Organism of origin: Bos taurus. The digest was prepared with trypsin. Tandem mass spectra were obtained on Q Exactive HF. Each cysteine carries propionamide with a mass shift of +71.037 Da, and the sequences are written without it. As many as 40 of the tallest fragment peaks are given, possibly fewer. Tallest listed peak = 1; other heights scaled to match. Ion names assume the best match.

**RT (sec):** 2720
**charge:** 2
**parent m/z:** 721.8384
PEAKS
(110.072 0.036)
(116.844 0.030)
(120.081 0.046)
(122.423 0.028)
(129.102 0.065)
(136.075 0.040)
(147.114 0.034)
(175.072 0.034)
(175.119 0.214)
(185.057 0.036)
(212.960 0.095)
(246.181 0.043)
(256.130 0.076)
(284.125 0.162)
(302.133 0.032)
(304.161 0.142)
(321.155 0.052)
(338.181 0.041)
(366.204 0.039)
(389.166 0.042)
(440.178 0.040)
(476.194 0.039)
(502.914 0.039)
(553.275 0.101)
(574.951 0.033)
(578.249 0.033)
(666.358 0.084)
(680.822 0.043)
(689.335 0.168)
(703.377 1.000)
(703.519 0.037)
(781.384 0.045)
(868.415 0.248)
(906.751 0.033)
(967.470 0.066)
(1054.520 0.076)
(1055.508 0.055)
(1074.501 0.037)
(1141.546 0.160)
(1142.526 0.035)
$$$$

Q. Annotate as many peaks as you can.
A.
immonium Y	136.08
a2	175.07
y1	175.12
b2-H2O	185.06
b3-H2O	284.13
b3	302.13
y2-NH3	321.16
y2	338.18
b4	389.17
b5	476.19
y4	553.28
y5	666.36
y6	781.38
y7	868.42
y8	967.47
y9	1054.52
y10	1141.55

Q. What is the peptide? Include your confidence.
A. {"DSVSSVSDISQYR": "99%"}